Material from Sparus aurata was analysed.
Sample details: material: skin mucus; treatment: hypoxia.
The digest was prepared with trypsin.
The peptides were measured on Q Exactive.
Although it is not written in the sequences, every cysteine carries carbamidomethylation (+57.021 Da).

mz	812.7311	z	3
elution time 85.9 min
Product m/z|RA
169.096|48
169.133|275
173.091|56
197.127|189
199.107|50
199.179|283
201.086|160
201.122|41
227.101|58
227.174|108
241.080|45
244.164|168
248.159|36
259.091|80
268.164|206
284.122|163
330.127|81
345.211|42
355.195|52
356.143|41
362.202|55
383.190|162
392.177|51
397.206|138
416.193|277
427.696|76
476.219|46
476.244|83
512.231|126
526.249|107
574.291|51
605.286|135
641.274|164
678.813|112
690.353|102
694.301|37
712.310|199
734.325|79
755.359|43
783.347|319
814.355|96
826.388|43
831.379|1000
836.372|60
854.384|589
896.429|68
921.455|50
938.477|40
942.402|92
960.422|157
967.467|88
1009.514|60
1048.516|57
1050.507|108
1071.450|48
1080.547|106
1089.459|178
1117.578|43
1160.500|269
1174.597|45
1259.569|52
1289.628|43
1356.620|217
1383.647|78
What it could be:
#1 LIPGEVEEAAAPVAEEPEENNTK [99%]
Error: +0.4 ppm
Intensity explained: 68%
Cleavages seen: 14 of 22
Precursor neutral mass: 2435.171 Da
Order not fixed by the main ion series: P3-A9, T22-K23
Peak assignments:
831.379 → y7
199.179 → a2
416.193 → y7++
169.133 → int PV-CO
1160.500 → y10
1356.620 → y12
268.164 → int IPG
197.127 → int PV
1089.459 → y9
641.274 → int PGEVEE
284.122 → int PGE
383.190 → int PGEV
201.086 → int EA
960.422 → y8
397.206 → int IPGE
605.286 → y5
512.231 → int PGEVE
678.813 → y12++
227.174 → b2
526.249 → int PVAEE
1080.547 → b11
814.355 → y7-NH3
476.244 → y4
330.127 → int EEA
259.091 → int EE
734.325 → y6
1009.514 → b10
227.101 → int EP
173.091 → y3-NH3++
362.202 → y3
1259.569 → y11
199.107 → int EP-CO
169.096 → int AP
1071.450 → y9-H2O
241.080 → int EE-H2O
356.143 → int EEP
938.477 → b9
248.159 → y2